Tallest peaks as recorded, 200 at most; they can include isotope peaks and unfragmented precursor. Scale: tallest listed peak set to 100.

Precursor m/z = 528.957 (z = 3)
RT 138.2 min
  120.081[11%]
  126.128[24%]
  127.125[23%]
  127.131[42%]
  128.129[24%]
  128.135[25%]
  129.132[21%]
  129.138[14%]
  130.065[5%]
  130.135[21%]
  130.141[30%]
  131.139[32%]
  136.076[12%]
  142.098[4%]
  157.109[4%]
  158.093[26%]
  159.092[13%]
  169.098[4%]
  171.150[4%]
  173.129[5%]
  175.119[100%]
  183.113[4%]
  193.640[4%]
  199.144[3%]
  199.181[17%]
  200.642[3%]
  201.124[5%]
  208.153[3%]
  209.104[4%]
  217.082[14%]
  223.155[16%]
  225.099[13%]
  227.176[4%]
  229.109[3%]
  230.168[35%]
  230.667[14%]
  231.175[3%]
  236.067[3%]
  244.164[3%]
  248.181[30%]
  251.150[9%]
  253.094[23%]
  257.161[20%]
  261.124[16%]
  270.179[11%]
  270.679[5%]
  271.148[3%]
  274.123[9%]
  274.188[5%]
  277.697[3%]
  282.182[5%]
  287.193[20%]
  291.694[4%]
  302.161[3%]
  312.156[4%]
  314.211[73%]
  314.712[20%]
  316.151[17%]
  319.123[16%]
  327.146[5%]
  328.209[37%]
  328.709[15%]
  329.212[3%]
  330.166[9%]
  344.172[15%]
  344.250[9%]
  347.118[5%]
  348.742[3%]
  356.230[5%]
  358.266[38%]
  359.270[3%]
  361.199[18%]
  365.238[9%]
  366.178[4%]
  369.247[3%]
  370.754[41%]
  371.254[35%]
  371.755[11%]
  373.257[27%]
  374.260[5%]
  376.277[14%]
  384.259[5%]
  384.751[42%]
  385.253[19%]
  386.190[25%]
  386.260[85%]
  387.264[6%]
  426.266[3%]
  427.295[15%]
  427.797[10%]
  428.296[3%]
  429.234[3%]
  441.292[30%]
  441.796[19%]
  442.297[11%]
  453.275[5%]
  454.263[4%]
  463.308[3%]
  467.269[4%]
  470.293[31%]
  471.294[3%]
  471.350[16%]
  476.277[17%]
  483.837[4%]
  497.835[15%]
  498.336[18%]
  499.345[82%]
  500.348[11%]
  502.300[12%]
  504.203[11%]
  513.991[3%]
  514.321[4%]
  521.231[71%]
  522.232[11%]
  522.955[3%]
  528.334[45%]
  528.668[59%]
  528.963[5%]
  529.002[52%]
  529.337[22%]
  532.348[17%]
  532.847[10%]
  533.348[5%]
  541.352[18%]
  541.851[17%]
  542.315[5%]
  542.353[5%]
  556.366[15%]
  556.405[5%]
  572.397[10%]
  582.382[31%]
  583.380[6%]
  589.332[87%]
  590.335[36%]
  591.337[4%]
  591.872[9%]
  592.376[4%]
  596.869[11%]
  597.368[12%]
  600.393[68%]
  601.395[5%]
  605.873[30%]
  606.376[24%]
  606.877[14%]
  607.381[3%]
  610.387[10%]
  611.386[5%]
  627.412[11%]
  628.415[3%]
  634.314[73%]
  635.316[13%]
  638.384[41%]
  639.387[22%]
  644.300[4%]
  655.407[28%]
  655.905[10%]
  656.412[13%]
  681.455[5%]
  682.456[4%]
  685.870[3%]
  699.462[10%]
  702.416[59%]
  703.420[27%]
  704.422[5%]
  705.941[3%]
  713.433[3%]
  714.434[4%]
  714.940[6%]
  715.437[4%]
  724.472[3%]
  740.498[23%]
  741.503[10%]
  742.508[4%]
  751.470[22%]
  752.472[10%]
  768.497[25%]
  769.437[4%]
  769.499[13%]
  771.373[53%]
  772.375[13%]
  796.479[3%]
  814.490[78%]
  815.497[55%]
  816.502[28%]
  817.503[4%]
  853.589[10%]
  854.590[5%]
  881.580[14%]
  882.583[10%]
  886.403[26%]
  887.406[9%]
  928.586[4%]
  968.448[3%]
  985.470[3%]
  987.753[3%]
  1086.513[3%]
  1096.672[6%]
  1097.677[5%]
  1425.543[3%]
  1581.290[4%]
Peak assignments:
175.12  y1
386.26  b2
499.35  b3
814.49  b6
634.31  y4
521.23  y3
600.39  b4
771.37  y5
127.13  reporter ion
358.27  a2
131.14  reporter ion
582.38  b4-H2O
130.14  reporter ion
158.09  y1-NH3
886.40  y6
386.19  y5++
128.14  reporter ion
128.13  reporter ion
126.13  reporter ion
127.13  reporter ion
253.09  internal-DH
130.14  reporter ion
129.13  reporter ion
287.19  b1
361.20  y2
316.15  internal-TVD
476.28  b7++
223.16  internal-HL-CO
319.12  internal-C[Carbamidomethyl]W-CO
471.35  a3
344.17  y2-NH3
129.14  reporter ion
772.38  y5 M+1
635.32  y4 M+1
159.09  W immonium
225.10  internal-DH-CO
504.20  y3-NH3
522.23  y3 M+1
500.35  b3 M+1
699.46  b5
572.40  a4
251.15  internal-HL
274.12  internal-LC[Carbamidomethyl]
887.41  y6 M+1
387.26  b2 M+1
583.38  b4-H2O M+1
173.13  internal-TV-CO
347.12  internal-C[Carbamidomethyl]W
601.40  b4 M+1
201.12  internal-TV
681.46  b5-H2O
157.11  y1-H2O
467.27  b7-H2O++
366.18  internal-DHL
682.46  b5-H2O M+1
183.11  internal-TV-H2O
1086.51  y8
968.45  y7-NH3
985.47  y7
429.23  internal-LTVD
359.27  a2 M+1
522.96  prec-H2O+++
796.48  b6-H2O
Candidates, best first:
1. [TMT6plex]-GVLTVDHLC[Carbamidomethyl]WR: 99%
PTMs: a TMT 6/10/11-plex tag on the N-terminus and carbamidomethylation on C9
Elemental formula: C68[13C]4H114N19[15N]O18S
Matched intensity: 42%
Backbone bonds with an ion: 10 of 10
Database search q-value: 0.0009
From protein: Bridge-like lipid transfer protein family member 2 (BLTP2, Q14667)
Taxon: Homo sapiens
Measured neutral mass: 1583.849 Da
Residues whose order the peaks leave open: none
Likely co-fragmented peptide: [TMT6plex]-RTPAILISEVVR (3+, m/z 528.33): y2 274.19, y3 373.26, y4 502.30, y5 589.33, b4 655.41, y6 702.42, b5 768.50, y7 815.50, b6 881.58, y8 928.59, y10 1096.67

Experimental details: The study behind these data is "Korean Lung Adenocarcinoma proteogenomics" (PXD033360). The sample originates from Homo sapiens. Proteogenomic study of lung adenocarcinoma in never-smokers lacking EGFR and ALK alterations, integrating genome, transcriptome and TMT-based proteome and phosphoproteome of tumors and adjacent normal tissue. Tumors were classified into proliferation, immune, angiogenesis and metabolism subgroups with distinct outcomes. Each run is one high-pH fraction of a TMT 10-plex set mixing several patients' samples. Sample conditions: material: lung tissue; clinical group: never-smoker lung adenocarcinoma without EGFR or ALK alteration; extract: tryptic peptides, high-pH reversed-phase fraction, global proteome; fraction: 10. Digestion: trypsin. Instrument and fragmentation method: Q Exactive, HCD.